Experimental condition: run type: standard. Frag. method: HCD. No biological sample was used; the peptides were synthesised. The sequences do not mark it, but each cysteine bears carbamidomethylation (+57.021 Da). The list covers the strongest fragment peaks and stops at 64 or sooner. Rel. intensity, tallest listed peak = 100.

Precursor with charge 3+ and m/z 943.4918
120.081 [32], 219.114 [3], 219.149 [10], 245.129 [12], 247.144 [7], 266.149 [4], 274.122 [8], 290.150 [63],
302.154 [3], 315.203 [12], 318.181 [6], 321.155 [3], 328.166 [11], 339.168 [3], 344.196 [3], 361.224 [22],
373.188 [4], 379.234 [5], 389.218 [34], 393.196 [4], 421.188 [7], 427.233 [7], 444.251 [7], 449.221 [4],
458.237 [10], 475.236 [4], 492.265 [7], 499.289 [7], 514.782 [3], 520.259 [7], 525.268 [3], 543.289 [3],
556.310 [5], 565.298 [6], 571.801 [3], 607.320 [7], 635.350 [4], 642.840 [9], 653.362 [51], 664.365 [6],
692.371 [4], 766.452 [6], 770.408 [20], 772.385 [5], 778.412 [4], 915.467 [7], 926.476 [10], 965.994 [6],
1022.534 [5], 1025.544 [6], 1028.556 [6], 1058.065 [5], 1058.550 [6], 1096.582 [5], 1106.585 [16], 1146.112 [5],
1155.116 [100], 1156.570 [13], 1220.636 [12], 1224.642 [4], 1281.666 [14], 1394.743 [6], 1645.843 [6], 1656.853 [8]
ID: AAFVMPPALGEVGGHLGGAAVCLPGPSPAK (confident)
Mods: only the fixed ones; Molecular formula: C127H202N34O35S2; Precursor mass error: +0.8 ppm; Precursor neutral mass: 2827.454 Da
Ions assigned:
315.20,y3
499.29,y5
556.31,y6
653.36,y7
766.45,y8
926.48,y9
1025.54,y10
1096.58,y11
1224.64,y13
1281.67,y14
1394.74,y15
1645.84,y18
965.99,y21++
1022.53,y22++
1058.07,y23++
1106.59,y24++
1155.12,y25++
1220.64,y26++
290.15,b3
389.22,b4
520.26,b5
635.35,y7-H2O
318.18,y7-H2O++
1146.11,y25-H2O++
361.22,a4
492.27,a5
219.11,int. AF
219.15,int. FV-CO
247.14,int. FV
266.15,int. PPA
274.12,int. CL
339.17,int. PGPS
373.19,int. VCL
379.23,int. PPAL
449.22,int. AFVM
475.24,int. FVMP
565.30,int. PPALGE
120.08,immonium F